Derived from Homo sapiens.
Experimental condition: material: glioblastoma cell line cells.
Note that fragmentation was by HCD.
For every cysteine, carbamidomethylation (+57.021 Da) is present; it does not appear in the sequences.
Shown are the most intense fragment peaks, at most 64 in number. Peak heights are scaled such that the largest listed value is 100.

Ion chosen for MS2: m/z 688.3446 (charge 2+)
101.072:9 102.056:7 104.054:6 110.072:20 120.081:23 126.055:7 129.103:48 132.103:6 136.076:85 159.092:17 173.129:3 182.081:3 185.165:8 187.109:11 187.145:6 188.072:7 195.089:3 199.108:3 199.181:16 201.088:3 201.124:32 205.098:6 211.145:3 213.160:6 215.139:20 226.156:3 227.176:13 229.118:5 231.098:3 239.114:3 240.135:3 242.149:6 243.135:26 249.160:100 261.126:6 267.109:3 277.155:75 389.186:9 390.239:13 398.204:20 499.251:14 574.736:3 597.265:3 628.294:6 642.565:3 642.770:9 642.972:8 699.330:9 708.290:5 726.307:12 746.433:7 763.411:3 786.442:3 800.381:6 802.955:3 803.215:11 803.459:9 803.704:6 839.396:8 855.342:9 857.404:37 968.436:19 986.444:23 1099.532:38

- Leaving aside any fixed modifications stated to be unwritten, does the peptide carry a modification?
  No modification to report.

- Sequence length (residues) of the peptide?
  Residues: 12.

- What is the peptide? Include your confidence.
  YLLEGTAETHEL (99%)

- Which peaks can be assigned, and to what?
  102.056 is imm E, 110.072 is imm H, 132.103 is y1, 136.076 is imm Y, 199.181 is LL-CO internal, 201.088 is AE internal, 227.176 is LL internal, 231.098 is ET internal, 239.114 is TH internal, 243.135 is y2-H2O, 249.160 is a2, 267.109 is HE internal, 277.155 is b2, 390.239 is b3, 398.204 is y3, 499.251 is y4, 628.294 is y5, 699.330 is y6, 800.381 is y7, 839.396 is y8-H2O, 857.404 is y8, 968.436 is y9-H2O, 986.444 is y9, 1099.532 is y10

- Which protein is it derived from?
  Intermembrane lipid transfer protein VPS13C (VPS13C, Q709C8), residues 2682 to 2693.